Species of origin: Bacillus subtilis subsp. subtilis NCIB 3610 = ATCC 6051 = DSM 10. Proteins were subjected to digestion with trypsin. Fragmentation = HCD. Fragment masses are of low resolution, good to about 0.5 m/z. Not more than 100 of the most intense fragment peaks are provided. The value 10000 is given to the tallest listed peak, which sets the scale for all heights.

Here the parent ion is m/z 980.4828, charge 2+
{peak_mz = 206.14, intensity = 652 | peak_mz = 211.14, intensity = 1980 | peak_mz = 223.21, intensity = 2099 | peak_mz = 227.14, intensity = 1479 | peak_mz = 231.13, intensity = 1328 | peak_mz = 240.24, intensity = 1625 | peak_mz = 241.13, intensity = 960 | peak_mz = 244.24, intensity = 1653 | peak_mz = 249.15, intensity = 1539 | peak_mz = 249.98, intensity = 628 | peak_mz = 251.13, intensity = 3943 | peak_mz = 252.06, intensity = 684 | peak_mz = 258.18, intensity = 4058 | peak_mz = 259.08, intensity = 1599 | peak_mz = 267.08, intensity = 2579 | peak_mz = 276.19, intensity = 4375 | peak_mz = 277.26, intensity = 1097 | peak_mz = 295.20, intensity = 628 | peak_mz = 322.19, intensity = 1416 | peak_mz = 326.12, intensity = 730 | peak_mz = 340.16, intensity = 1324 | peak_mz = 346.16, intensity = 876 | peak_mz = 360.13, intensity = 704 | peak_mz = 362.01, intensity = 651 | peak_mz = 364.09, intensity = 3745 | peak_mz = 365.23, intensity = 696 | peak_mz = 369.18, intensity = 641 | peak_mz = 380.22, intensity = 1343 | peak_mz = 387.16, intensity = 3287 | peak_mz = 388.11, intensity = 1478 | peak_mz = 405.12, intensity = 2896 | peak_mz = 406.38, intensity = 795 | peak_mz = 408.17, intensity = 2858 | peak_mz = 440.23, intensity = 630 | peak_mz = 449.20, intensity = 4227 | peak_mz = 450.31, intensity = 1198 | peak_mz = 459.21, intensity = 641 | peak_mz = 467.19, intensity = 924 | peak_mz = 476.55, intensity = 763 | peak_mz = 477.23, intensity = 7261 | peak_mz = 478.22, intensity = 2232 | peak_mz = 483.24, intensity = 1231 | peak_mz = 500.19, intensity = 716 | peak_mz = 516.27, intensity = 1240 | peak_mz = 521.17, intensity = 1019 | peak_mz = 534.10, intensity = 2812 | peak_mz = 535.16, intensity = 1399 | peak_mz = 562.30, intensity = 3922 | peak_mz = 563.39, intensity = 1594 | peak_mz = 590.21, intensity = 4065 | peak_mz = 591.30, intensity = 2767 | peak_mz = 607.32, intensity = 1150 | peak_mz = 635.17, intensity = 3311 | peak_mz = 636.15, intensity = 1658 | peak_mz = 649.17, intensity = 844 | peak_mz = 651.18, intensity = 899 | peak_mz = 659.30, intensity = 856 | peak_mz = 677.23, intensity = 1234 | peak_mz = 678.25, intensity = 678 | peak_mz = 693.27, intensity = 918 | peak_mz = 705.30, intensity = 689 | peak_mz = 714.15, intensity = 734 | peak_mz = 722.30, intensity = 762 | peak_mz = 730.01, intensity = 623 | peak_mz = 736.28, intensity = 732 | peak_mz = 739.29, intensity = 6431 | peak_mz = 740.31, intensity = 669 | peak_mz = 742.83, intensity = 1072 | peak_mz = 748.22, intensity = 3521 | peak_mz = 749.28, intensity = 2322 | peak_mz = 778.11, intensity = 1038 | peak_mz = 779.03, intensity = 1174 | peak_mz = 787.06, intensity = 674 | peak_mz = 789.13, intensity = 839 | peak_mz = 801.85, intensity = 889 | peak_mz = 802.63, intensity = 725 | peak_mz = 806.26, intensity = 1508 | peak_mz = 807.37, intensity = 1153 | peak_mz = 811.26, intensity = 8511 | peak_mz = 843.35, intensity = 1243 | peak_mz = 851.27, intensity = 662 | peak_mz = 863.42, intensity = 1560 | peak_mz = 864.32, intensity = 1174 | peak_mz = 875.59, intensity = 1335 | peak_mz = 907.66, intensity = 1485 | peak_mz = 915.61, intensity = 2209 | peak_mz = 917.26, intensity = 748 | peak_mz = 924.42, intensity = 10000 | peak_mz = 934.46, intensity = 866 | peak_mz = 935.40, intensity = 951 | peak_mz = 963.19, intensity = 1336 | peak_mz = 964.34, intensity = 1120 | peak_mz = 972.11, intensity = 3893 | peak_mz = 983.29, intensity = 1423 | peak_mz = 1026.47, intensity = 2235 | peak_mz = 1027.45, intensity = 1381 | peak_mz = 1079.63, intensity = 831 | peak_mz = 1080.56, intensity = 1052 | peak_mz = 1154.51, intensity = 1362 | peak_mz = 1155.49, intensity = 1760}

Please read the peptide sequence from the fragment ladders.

Converting the precursor at m/z 980.4828 (2+) to neutral mass gives 1958.951 Da.

With water plus a proton (19.018) as the starting point, the y ladder from the C-terminus reads:
y2 276.19: +257.17 = a gap that fits A + W, or C(+57.02) + P, or E + K/Q, or R + T (order open)
y3 405.12: +128.93 = E
y4 534.10: +128.98 = E
y5 635.17: +101.07 = T
y6 748.22: +113.05 = L/I
y7 863.42: +115.20 = D
y8 1026.47: +163.05 = Y
y9 1154.51: +128.04 = K/Q
The gap from the last y ion to the whole peptide (MH+) is 805.45, which corresponds to an unassigned stretch

We read the b series from the N-terminus, starting from a proton (1.007):
b2 211.14: +210.13 = a gap that fits L/I + P (order open)
b3 340.16: +129.02 = E
b4 477.23: +137.07 = H
b5 590.21: +112.98 = L/I
b6 677.23: +87.02 = S
b7 806.26: +129.03 = E
b8 934.46: +128.20 = K/Q

Together the steps give [210.13 Da]EHLSE(K/Q)YDLTEE[257.17 Da], with each open stretch written as its mass. Read L as L or I.

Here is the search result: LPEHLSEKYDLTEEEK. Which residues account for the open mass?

210.13 Da is LP, whose residues add up to 210.137.
257.17 Da is EK, whose residues add up to 257.138.
Whole peptide: calculated 1958.947 Da, measured 1958.951.

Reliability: high
Assigned peaks: y15²⁺ 924.42 | y13²⁺ 811.26 | b4 477.23 | y2 276.19 | a4 449.20 | b5 590.21 | a5 562.30 | y6 748.22 | y5 635.17 | y3 405.12 | y4 534.10 | y8 1026.47 | b4 13C 478.22 | b2 211.14 | y5 13C 636.15 | y7 863.42 | b7 806.26 | b3-H2O 322.19 | y8 13C 1027.45 | y9 1154.51 | y14²⁺ 875.59 | b3 340.16 | b6 677.23 | b8 934.46 | b6-H2O 659.30 | b8-NH3 917.26 | b6 13C 678.25 | b4-H2O 459.21